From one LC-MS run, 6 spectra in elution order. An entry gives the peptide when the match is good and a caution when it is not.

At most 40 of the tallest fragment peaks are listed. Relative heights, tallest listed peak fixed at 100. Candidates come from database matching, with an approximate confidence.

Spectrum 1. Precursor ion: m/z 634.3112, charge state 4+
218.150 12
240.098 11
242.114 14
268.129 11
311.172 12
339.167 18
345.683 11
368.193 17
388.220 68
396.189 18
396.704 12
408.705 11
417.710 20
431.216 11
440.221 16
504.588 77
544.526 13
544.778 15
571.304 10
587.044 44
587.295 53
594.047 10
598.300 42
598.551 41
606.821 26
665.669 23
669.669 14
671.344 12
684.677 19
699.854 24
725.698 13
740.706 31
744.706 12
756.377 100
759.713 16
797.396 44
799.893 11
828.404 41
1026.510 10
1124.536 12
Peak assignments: y6²⁺ (368.193); b5²⁺ (339.167); b6²⁺ (396.189)
First choice: DRYEINSLVRYQC(cam)TEGFVQR as its M+1 isotope
P(correct): 0.30
Next best: DRYEINSLVRYQ(deam)C(cam)TEGFVQR [0.05]; DRYEIN(deam)SLVRYQC(cam)TEGFVQR [0.05]; none of these [0.60]
The extra dalton could be deamidation or an isotope peak.

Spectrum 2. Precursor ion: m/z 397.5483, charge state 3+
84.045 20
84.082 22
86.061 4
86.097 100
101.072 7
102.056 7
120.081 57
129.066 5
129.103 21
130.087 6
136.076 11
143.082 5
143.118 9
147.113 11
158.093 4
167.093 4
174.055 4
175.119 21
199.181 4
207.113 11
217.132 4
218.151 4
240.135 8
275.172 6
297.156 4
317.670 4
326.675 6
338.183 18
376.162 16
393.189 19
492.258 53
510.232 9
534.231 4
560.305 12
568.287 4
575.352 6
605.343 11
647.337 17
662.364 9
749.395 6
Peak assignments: y1 (175.119); y2 (393.189); y3 (492.258); y4 (605.343); y5 (662.364); y6 (749.395); y1-NH3 (158.093); y2-NH3 (376.162); b2-NH3 (240.135); b3-NH3 (297.156); b6-H2O (568.287); a1 (101.072); imm Q-NH3 (84.045); imm K-NH3 (84.082); imm L/I (86.097)
First choice: QKGQSGLVW(diox)R
P(correct): 0.90
Next best: n/a

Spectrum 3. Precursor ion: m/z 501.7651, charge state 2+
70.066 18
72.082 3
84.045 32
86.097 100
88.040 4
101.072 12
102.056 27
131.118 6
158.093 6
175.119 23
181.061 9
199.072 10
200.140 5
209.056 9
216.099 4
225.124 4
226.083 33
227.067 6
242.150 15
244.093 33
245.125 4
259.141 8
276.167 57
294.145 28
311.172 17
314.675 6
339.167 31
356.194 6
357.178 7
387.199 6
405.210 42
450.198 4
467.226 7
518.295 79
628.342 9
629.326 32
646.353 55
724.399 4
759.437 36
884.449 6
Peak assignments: y1 (175.119); y2 (276.167); y3 (405.210); y4 (518.295); y5 (646.353); y6 (759.437); b2 (244.093); b3 (357.178); y1-NH3 (158.093); y2-NH3 (259.141); y3-H2O (387.199); y5-H2O (628.342); y5-NH3 (629.326); y5-H2O²⁺ (314.675); b2-H2O (226.083); b2-NH3 (227.067); b3-H2O (339.167); b4-H2O (467.226); a1 (102.056); a2 (216.099); internal LQ (242.150); internal NLQ (356.194); imm E-H2O (84.045); imm L/I (86.097); imm Q (101.072)
First choice: Q(deam)NLQLETR
P(correct): 0.60
Next best: QN(deam)LQLETR [0.40]
Positional isomers that this scan does not fully resolve.

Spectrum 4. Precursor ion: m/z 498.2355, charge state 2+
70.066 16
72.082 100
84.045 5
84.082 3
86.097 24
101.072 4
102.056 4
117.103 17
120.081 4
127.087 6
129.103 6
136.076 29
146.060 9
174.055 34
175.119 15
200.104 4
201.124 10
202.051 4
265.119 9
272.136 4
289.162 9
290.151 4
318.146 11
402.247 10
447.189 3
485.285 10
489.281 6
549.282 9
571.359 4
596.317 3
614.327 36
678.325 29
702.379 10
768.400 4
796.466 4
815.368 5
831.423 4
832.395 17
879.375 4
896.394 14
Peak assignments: y1 (175.119); y2 (289.162); y3 (402.247); y4 (549.282); y5 (678.325); y6 (896.394); b2 (318.146); b3 (447.189); y2-NH3 (272.136); y4-CH4SO (485.285); y5-CH4SO (614.327); y6-CH4SO (832.395); y6-NH3 (879.375); a2 (290.151); imm V (72.082); imm E-H2O (84.045); imm L/I (86.097); imm E (102.056)
First choice: VW(diox)EM(ox)LNR
P(correct): 0.90
Next best: n/a

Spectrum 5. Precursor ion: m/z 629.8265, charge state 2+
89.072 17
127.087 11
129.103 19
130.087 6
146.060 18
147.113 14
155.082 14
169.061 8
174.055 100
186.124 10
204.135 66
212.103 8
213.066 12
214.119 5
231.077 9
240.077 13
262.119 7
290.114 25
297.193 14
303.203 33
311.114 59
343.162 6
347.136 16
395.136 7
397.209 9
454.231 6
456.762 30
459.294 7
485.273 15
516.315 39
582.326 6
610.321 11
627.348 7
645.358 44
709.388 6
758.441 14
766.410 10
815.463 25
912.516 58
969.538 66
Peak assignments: y1 (147.113); y2 (204.135); y3 (303.203); y5 (459.294); y6 (516.315); y7 (645.358); y8 (758.441); y9 (815.463); y10 (912.516); y10²⁺ (456.762); y11 (969.538); y11²⁺ (485.273); b2 (290.114); b3 (347.136); y1-H2O (129.103); y1-NH3 (130.087); y2-H2O (186.124); y7-H2O (627.348); a2 (262.119); internal GP-CO (127.087); internal GP (155.082); internal GPG (212.103); internal GGV (214.119); internal EGGV (343.162); internal PGLE (397.209); internal PGLEG (454.231)
First choice: AW(diox)GPGLEGGVVGK
P(correct): 0.90
Next best: n/a

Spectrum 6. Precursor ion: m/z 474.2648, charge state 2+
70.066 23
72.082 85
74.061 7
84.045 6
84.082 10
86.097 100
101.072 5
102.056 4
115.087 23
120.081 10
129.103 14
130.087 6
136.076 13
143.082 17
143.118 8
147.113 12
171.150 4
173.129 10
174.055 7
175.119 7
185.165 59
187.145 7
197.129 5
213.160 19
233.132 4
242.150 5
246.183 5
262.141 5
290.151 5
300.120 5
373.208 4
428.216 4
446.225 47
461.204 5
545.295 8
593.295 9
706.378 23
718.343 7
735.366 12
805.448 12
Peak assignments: y1 (147.113); y2 (262.141); y4 (446.225); y5 (545.295); y6 (735.366); b2 (213.160); y1-H2O (129.103); y1-NH3 (130.087); y4-H2O (428.216); y6-NH3 (718.343); a2 (185.165); internal VP (197.129); internal VW(kyn) (290.151); internal PSD (300.120); imm P (70.066); imm V (72.082); imm K-NH3 (84.082); imm L/I (86.097)
First choice: LVW(kyn)VPSDK
P(correct): 0.90
Next best: n/a

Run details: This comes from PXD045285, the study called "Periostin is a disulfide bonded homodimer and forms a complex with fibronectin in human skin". Sample organism: Homo sapiens. The sample: material: skin; fraction: lower gel band. Peptides were generated by digestion with trypsin. Recorded with HCD fragmentation (instrument: Orbitrap Eclipse).